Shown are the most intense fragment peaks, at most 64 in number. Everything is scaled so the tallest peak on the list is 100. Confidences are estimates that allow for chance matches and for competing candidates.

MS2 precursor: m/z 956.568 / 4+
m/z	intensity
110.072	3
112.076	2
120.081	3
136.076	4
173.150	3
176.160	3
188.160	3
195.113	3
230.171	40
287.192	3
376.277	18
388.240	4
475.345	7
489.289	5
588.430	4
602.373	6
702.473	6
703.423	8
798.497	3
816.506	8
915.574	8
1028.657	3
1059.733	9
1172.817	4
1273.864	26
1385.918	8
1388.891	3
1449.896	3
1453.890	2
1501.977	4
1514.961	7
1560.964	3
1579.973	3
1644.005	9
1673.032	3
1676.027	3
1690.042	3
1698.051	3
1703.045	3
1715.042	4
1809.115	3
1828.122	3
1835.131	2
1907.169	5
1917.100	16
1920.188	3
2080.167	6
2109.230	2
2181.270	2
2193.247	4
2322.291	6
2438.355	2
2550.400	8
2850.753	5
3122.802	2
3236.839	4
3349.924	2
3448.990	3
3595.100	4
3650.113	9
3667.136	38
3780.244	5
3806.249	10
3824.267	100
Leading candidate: (+229.16)-GTTITLVLK(+229.16)EEASDYLELDTIK(+229.16)NLVK(+229.16) (confidence 99%)
Mods: a TMT 6/10/11-plex tag on the N-terminus, a TMT 6/10/11-plex tag on K9, a TMT 6/10/11-plex tag on K22 and a TMT 6/10/11-plex tag on K26; Elemental formula: C162[13C]16H300N34[15N]4O52; Theoretical neutral mass: 3822.2417 Da; Intensity explained: 51%; Bonds covered: 24 of 25; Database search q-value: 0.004; Organism: Homo sapiens; Order not fixed by the main ion series: S13-D14
Fragment annotation:
110.072	3	n/a
112.076	2	n/a
120.081	3	n/a
136.076	4	Imm-Y
173.150	3	n/a
176.160	3	n/a
188.160	3	n/a
195.113	3	n/a
230.171	40	intact tag
287.192	3	b(1)
376.277	18	y(1)
388.240	4	b(2)
475.345	7	y(2)
489.289	5	b(3)
588.430	4	y(3)
602.373	6	b(4)
702.473	6	y(4)
703.423	8	b(5)
798.497	3	b(6)-H2O
816.506	8	b(6)
915.574	8	b(7)
1028.657	3	b(8)
1059.733	9	y(5)
1172.817	4	y(6)
1273.864	26	y(7)
1385.918	8	b(9)
1388.891	3	y(8)
1449.896	3	n/a
1453.890	2	n/a
1501.977	4	y(9)
1514.961	7	b(10)
1560.964	3	n/a
1579.973	3	n/a
1644.005	9	b(11)
1673.032	3	n/a
1676.027	3	n/a
1690.042	3	n/a
1698.051	3	n/a
1703.045	3	n/a
1715.042	4	b(12)
1809.115	3	n/a
1828.122	3	n/a
1835.131	2	n/a
1907.169	5	y(12)
1917.100	16	b(14)
1920.188	3	n/a
2080.167	6	b(15)
2109.230	2	y(14)
2181.270	2	n/a
2193.247	4	b(16)
2322.291	6	b(17)
2438.355	2	y(17)
2550.400	8	b(19)
2850.753	5	n/a
3122.802	2	n/a
3236.839	4	n/a
3349.924	2	n/a
3448.990	3	n/a
3595.100	4	n/a
3650.113	9	n/a
3667.136	38	n/a
3780.244	5	n/a
3806.249	10	n/a
3824.267	100	n/a

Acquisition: Species of origin: Homo sapiens. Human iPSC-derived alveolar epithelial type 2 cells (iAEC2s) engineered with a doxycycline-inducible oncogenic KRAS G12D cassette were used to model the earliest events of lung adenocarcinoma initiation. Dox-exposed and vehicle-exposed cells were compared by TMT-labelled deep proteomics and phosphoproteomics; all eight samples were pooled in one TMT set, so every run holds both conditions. Sample conditions: strain: iPSC line with NKX2-1 GFP and SFTPC tdTomato reporters; material: iPSC-derived alveolar epithelial type 2 cells; genotype: doxycycline-inducible KRAS G12D in AAVS1; extract: whole proteome; tmt mix: doxycycline vs vehicle. The protease here was trypsin. Data were collected on Q Exactive HF-X. Peaks come from MaxQuant's processed lists, in which most multiply charged fragments are given as 1+.